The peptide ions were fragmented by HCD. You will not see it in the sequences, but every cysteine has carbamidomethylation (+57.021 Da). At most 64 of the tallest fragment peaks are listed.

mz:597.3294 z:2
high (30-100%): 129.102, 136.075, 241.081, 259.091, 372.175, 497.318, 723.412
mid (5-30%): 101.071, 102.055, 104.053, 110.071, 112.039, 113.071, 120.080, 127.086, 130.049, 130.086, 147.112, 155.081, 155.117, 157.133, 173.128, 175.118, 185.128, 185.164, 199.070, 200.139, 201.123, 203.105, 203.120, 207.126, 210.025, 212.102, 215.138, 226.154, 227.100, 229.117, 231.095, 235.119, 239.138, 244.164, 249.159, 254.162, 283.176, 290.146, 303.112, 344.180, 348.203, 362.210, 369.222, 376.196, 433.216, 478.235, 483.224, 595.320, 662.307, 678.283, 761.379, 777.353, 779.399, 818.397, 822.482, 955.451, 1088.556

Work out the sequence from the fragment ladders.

The neutral mass is 1192.644 Da for the 2+ precursor at m/z 597.3294.

y series (read from the C-terminus; start 19.018, water plus a proton):
y1 147.112: +128.094 = K
y2 244.164: +97.052 = P
y4 497.318: +253.154 = a gap (could be P + R, in either order)
y6 723.412: +226.094 = a gap (could be E + P, in either order)
y7 822.482: +99.070 = V
Last y -> MH+ (whole peptide): 371.17 = a gap, left open

From a start of one proton (1.007), the b ions read from the N-terminal end:
b1 130.049: +129.042 = a gap consistent with E
b2 259.091: +129.042 = E
b3 372.175: +113.084 = L/I

From these steps alone: {129.042}ELV{226.094}{253.154}PK. Read L as L or I.

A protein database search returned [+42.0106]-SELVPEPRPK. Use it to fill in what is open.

[+42.0106]-S accounts for the 129.042 gap (calc. 129.043).
PE accounts for the 226.094 gap (calc. 226.095).
PR accounts for the 253.154 gap (calc. 253.154).
The whole peptide comes to 1192.645 Da, against 1192.644 measured.

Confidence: confident, 99%
Annotated peaks: y1 147.112 | y2 244.164 | y4 497.318 | y6 723.412 | y6^2 362.210 | y7 822.482 | b1 130.049 | b2 259.091 | b3 372.175 | y1-18 129.102 | y1-17 130.086 | y2-18 226.154 | b2-18 241.081 | a1 102.055 | a2 231.095 | a3 344.180 | internal PE 227.100 | internal PR 254.162